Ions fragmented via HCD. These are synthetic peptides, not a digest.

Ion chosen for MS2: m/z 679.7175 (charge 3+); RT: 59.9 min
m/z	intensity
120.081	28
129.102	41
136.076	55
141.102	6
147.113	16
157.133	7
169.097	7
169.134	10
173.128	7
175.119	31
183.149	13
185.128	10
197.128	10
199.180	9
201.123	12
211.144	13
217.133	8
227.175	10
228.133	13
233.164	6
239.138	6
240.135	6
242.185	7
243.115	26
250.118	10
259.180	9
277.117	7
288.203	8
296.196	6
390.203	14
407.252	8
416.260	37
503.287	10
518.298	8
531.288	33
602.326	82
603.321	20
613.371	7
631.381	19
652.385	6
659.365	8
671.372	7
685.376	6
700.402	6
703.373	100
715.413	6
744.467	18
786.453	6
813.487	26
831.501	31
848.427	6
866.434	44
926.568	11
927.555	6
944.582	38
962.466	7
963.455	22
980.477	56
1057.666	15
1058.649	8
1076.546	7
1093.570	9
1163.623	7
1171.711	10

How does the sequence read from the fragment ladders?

Neutral precursor mass: 2036.131 Da, from m/z 679.7175 at charge 3+.

We read the y series from the C-terminus, starting from water plus a proton (19.018):
y1 175.119: +156.101 = R
y2 288.203: +113.084 = L/I
y3 416.260: +128.057 = Q
y4 531.288: +115.028 = D
y5 602.326: +71.038 = A
y6 703.373: +101.047 = T
y7 866.434: +163.061 = Y
y8 980.477: +114.043 = N
y9 1093.570: +113.093 = L/I
End of the y ladder to MH+: 943.57 = a gap, left open

b series, N-terminal end first, starting from the mass of a proton (1.007):
b2 242.185: +241.178 = a gap that could be K + L/I
b4 518.298: +276.113 = a gap that could be E + F
b5 631.381: +113.083 = L/I
b6 744.467: +113.086 = L/I
b7 831.501: +87.034 = S
b8 944.582: +113.081 = L/I
b9 1057.666: +113.084 = L/I
b10 1171.711: +114.045 = N

What the steps support is (241.178 Da)(276.113 Da)LLSLLNYTADQLR; they leave the rest open. L stands for leucine or isoleucine, which have the same mass.

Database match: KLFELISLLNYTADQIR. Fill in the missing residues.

KL weighs 241.179, for the gap of 241.178.
FE weighs 276.111, for the gap of 276.113.
Calculated mass 2036.131 Da; observed 2036.131 Da.

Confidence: 99%
Fragment matches: 175.12: y1, 288.20: y2, 416.26: y3, 531.29: y4, 602.33: y5, 703.37: y6, 866.43: y7, 980.48: y8, 1093.57: y9, 242.19: b2, 518.30: b4, 631.38: b5, 744.47: b6, 831.50: b7, 944.58: b8, 1057.67: b9, 1171.71: b10, 848.43: y7-H2O, 962.47: y8-H2O, 963.46: y8-NH3, 1076.55: y9-NH3, 613.37: b5-H2O, 813.49: b7-H2O, 407.25: b7-H2O(2+), 926.57: b8-H2O, 927.56: b8-NH3, 173.13: internal-IS-CO, 199.18: internal-LI-CO, 201.12: internal-IS, 227.18: internal-LI, 228.13: internal-LN, 277.12: internal-FE, 390.20: internal-LFE, 503.29: internal-LFEL, 120.08: immonium F, 136.08: immonium Y